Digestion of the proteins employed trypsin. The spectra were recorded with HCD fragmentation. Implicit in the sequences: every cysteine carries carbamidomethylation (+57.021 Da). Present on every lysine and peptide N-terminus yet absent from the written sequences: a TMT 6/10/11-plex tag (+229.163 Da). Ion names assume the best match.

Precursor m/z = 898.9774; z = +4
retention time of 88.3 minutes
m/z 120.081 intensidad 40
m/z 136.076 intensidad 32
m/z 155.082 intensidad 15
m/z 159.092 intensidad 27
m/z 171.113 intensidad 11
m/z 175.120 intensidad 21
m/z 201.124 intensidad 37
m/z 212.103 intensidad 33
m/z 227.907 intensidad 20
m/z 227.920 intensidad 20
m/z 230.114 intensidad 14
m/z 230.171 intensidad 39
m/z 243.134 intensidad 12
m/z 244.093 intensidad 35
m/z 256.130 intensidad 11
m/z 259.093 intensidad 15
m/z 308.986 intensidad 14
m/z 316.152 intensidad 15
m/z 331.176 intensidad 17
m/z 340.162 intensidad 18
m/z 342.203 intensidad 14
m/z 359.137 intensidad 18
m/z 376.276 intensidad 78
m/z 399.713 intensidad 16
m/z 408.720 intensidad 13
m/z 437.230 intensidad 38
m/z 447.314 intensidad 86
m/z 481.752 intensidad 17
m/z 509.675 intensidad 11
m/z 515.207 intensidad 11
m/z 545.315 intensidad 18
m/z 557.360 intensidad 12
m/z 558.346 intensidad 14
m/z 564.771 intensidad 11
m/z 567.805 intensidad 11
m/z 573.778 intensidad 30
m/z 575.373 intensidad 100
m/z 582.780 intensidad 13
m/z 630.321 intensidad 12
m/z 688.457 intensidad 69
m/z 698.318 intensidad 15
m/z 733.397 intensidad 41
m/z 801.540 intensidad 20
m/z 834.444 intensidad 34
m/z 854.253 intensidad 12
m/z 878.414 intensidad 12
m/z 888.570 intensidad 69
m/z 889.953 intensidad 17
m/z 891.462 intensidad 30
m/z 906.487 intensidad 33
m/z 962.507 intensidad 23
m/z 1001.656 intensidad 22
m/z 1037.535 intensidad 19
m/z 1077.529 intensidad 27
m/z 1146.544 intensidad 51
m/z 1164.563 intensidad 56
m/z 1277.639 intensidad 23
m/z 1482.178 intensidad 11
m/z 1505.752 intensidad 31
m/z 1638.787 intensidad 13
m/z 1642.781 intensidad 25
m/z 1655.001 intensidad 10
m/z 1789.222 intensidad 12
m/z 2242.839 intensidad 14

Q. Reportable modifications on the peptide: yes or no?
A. None to report.

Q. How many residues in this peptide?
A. A total of 30 residues.

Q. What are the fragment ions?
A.
  376.276 y1 +K
  447.314 y2 +A
  575.373 y3 +Q
  688.457 y4 +L
  801.540 y5 +L
  888.570 y6 +S
  1001.656 y7 +L
  545.315 b3 +LSD
  733.397 b5 +ST
  834.444 b6 +T
  891.462 b7 +G
  962.507 b8 +A
  1077.529 b9 +D
  1164.563 b10 +S
  1277.639 b11 +L
  1505.752 b13 +LD
  557.360 y3-H2O
  558.346 y3-NH3
  1146.544 b10-H2O
  201.124 internal SL
  212.103 internal TGA-H2O
  230.114 internal TGA
  244.093 internal DQ
  316.152 internal DSL
  342.203 internal LLD
  230.171 intact tag

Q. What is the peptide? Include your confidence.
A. LSDSTTGADSLLDISSEADQQDLLSLLQAK
Estimated probability: 0.99

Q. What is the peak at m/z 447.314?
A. m/z 447.314 = y2; the last 2 residues (AK), charge 1+.

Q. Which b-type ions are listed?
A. b3, b5, b6, b7, b8, b9, b10, b11 and b13.